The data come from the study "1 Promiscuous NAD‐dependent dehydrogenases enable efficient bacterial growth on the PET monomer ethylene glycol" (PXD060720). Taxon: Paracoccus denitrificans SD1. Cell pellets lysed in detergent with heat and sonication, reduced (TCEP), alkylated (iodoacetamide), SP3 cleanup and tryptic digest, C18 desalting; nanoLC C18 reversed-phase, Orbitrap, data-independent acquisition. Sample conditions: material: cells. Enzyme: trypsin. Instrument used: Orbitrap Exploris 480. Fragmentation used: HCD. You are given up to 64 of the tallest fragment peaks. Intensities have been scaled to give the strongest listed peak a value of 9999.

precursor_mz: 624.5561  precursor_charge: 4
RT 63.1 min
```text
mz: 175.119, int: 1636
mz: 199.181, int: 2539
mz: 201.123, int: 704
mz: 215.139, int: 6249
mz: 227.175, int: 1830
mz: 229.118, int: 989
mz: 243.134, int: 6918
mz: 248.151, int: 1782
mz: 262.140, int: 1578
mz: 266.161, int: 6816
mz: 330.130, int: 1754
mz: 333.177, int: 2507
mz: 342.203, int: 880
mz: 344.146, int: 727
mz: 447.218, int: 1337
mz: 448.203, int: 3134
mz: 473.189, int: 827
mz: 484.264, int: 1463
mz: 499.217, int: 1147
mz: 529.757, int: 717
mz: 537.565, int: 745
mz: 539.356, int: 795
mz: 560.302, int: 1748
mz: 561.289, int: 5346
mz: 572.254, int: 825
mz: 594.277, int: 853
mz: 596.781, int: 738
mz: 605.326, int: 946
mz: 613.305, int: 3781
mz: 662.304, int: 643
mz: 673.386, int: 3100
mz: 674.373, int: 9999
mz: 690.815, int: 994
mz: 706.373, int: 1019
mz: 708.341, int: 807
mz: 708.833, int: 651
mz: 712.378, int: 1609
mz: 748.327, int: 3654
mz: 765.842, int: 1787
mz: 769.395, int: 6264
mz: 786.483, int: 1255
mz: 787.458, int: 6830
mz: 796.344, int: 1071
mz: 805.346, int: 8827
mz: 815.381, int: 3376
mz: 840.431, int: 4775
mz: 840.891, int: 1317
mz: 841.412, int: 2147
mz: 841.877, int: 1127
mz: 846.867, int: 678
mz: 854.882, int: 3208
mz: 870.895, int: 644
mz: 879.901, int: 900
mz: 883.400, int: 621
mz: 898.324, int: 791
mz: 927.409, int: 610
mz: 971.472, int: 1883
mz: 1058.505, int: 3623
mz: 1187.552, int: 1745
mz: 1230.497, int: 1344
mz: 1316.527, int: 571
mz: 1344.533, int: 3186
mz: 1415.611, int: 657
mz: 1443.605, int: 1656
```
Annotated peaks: 199.181 int II-CO | 201.123 int IN[Deamidated]-CO | 227.175 int II | 229.118 int IN[Deamidated] | 248.151 b2-H2O | 262.140 y2 | 266.161 b2 | 333.177 y3 | 342.203 int IIN[Deamidated] | 448.203 y4 | 499.217 b13+++ | 561.289 y5 | 596.781 b10++ | 662.304 b11++ | 674.373 y6 | 690.815 b12++ | 712.378 b6 | 748.327 b13++ | 787.458 y7 | 796.344 b14-H2O++ | 805.346 b14++ | 854.882 b15++
Likeliest peptide: HKPTFTPHMDMGDNVIIIN[Deamidated]ADK - probable
PTMs: deamidation on N19; Bonds covered: 13 of 21; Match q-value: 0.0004